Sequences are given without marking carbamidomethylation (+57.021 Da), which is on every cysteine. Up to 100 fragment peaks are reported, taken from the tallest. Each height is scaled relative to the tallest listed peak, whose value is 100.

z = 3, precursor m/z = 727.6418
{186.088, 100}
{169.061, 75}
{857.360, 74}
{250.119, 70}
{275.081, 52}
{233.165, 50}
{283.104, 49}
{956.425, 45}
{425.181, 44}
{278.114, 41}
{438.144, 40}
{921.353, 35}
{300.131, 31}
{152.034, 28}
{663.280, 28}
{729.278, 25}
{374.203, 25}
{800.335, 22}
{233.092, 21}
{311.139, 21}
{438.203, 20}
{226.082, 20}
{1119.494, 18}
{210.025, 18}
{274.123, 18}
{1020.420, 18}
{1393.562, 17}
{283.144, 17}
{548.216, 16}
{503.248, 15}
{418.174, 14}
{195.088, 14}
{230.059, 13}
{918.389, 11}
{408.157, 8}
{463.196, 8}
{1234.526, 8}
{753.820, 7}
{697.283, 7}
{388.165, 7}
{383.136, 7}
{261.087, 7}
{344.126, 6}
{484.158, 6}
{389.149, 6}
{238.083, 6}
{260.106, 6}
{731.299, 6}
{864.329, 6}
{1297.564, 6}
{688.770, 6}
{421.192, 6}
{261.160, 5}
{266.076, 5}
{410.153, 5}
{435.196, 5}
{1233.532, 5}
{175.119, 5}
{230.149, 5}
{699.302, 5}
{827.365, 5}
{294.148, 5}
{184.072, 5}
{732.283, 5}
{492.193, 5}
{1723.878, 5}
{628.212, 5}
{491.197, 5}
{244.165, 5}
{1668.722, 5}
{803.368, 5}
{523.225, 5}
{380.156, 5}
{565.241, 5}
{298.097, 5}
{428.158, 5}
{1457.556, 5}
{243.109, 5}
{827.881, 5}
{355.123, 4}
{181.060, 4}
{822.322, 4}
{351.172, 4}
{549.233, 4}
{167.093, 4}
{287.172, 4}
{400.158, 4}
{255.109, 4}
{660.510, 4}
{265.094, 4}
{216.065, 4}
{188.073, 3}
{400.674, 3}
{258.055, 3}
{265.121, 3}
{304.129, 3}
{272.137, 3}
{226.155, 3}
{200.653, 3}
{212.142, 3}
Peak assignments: 294.148 = y2 +M(ox)K, 351.172 = y3 +G, 438.203 = y4 +S, 864.329 = y7 +HCE, 921.353 = y8 +G, 1020.420 = y9 +V, 1457.556 = y12 +CNY, 729.278 = y12²⁺, 186.088 = b2 +GQ, 300.131 = b3 +N, 463.196 = b4 +Y, 230.149 = y2-CH4SO, 287.172 = y3-CH4SO, 374.203 = y4-CH4SO, 503.248 = y5-CH4SO, 549.233 = y5-H2O, 663.280 = y6-CH4SO, 800.335 = y7-CH4SO, 857.360 = y8-CH4SO, 956.425 = y9-CH4SO, 1119.494 = y10-CH4SO, 1233.532 = y11-CH4SO, 1393.562 = y12-CH4SO, 697.283 = y12-CH4SO²⁺, 169.061 = b2-NH3, 283.104 = b3-NH3, 272.137 = a3, 435.196 = a4, 388.165 = int ICN, 421.192 = int FIC, 425.181 = int NYF, 438.144 = int CNY, 484.158 = int GHCE, 1234.526 = y11-CH4SO iso1
Proposed peptide: GQNYFICNYVGHCESGM(ox)K as its M+1 isotope
Confidence: almost certain
Not ruled out: none found
Modified residues: oxidation on M17
Chemical formula: C92H134N26O30S3
Calculated monoisotopic mass: 2178.8921 Da
Explained intensity: 54%
Backbone bonds with an ion: 10 of 17

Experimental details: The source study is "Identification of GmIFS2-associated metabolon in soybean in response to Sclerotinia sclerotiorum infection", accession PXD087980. Sample species: Glycine max. Recorded for this sample: strain: Williams 82; material: stem; genotype: GmIFS2-YFP transgenic; treatment: Sclerotinia sclerotiorum infection; extract: anti-GFP co-immunoprecipitation. Protein digestion was performed with trypsin. The instrument used was Q Exactive.